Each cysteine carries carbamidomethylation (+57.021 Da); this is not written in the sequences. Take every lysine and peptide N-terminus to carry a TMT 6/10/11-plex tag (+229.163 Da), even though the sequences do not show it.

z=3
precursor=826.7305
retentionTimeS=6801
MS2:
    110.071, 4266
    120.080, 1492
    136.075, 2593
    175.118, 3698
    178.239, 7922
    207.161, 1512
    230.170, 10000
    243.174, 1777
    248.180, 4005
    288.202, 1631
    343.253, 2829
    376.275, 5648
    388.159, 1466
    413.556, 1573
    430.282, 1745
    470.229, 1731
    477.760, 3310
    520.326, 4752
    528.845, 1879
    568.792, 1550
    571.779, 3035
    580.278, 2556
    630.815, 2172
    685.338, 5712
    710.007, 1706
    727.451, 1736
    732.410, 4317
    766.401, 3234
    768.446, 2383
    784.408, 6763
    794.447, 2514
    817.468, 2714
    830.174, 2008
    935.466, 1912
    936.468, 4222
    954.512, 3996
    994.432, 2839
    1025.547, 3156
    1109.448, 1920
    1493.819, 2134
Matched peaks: 136.075 Y immonium, 175.118 y1, 230.170 tag ion, 685.338 b3, 766.401 b4-H2O, 784.408 b4, 954.512 b6, 994.432 y8, 1025.547 b7
Putative peptide: YYEVLGAAATTDYNNNQEGR
How sure: 0.90
Molecular formula: C104[13C]4H161N28[15N]O38
Mass error: +1.4 ppm
Intensity explained: 33%
From protein: Large proline-rich protein BAG6 (BAG6, A0ABI7ZFA7)
Organism: Felis catus
Stretches of unproven order: Y1-E3, L5-G6, A8-D12, Y13-G19

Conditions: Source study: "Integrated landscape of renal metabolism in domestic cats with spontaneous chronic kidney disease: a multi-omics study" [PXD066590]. Sample source (organism): Felis catus. The sample: material: kidney cortex. Proteolysis: trypsin. Measurements were performed with Orbitrap Fusion Lumos as the instrument.